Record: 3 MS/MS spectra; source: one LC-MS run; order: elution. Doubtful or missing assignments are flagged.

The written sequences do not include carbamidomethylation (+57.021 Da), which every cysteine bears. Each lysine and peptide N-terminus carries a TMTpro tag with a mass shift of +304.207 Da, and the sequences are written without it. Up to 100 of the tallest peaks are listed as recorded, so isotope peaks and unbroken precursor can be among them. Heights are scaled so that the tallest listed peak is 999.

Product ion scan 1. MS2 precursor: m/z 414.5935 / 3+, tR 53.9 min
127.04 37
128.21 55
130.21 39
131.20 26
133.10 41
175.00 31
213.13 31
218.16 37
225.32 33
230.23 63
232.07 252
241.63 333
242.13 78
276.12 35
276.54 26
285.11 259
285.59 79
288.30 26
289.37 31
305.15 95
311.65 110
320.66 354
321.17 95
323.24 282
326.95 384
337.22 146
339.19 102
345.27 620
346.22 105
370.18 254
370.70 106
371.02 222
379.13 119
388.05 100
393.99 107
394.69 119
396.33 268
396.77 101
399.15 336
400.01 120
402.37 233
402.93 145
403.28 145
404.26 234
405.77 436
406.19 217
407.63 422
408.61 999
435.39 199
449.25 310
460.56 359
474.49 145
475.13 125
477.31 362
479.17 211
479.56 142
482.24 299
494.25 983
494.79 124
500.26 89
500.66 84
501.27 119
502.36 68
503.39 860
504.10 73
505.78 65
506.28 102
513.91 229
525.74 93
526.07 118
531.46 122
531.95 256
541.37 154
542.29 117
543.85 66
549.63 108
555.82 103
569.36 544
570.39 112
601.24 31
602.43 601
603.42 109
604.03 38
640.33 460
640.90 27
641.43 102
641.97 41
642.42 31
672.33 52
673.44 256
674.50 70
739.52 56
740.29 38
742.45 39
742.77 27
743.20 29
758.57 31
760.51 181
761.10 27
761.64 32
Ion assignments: y2+ +GR (232.07), y3+ +L (345.27), y4+ +H (482.24), y4++ (241.63), y5+ +S (569.36), y5++ (285.11), y6+ +A (640.33), y6++ (320.66), y7+ +V (739.52), y7++ (370.18), b1+ +V (404.26), b2+ +V (503.39), b3+ +V (602.43), b4+ +A (673.44), b4++ (337.22), b5+ +S (760.51), b6++ +H (449.25), b7++ +L (506.28), b5-H2O+ (742.45), parent-H2O+++ (408.61), y5+ isotope (570.39), b3+ isotope (603.42), b4+ isotope (674.50)
Possible peptides:
1) VVVASHLGR	fairly confident

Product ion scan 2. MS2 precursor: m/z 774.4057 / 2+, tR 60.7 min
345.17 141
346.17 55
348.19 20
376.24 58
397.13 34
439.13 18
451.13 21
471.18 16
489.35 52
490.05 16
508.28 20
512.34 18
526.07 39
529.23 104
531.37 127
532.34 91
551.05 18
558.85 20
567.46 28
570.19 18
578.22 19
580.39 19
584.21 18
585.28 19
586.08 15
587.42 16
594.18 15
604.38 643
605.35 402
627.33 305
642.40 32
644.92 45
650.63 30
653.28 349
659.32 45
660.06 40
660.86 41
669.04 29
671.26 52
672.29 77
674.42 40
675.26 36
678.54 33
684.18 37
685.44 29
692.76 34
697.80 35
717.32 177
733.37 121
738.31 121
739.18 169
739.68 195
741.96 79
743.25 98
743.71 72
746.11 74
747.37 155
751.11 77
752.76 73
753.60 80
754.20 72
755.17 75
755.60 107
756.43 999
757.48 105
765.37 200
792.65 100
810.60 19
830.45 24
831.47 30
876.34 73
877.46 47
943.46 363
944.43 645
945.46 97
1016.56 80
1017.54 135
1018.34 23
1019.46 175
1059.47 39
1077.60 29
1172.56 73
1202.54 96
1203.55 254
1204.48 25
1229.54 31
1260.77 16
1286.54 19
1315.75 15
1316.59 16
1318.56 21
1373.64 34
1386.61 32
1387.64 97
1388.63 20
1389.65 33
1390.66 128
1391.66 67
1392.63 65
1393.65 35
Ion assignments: -
Possible peptides: unknown

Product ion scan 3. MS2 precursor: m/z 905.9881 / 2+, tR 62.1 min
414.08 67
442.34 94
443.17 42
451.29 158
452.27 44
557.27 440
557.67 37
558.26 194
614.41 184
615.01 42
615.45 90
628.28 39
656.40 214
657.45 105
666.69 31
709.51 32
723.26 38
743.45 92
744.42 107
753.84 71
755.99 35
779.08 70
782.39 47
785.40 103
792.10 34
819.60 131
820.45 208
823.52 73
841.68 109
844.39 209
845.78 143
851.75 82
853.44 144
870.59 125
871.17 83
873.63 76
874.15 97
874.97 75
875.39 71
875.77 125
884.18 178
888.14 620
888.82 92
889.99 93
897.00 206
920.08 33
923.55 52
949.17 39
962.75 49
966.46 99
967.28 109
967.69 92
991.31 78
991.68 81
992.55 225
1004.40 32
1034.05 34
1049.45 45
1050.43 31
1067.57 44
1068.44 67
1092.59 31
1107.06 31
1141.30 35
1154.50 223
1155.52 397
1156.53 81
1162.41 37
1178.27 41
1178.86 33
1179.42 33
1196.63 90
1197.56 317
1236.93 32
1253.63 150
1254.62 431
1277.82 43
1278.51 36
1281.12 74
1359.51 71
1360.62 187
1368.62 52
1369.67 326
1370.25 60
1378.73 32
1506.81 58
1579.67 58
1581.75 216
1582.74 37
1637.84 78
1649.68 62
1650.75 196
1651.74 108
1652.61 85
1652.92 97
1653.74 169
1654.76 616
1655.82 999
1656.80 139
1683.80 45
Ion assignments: -
Possible peptides: none found

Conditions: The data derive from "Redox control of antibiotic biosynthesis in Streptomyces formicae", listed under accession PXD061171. The analysed material came from Streptomyces formicae. Recorded for this sample: material: whole-cell biomass; medium: SFM agar; time: 5 days growth. The digest was prepared with trypsin. Data were collected with CID fragmentation on Orbitrap Eclipse. Fragment tolerance: 0.5 m/z.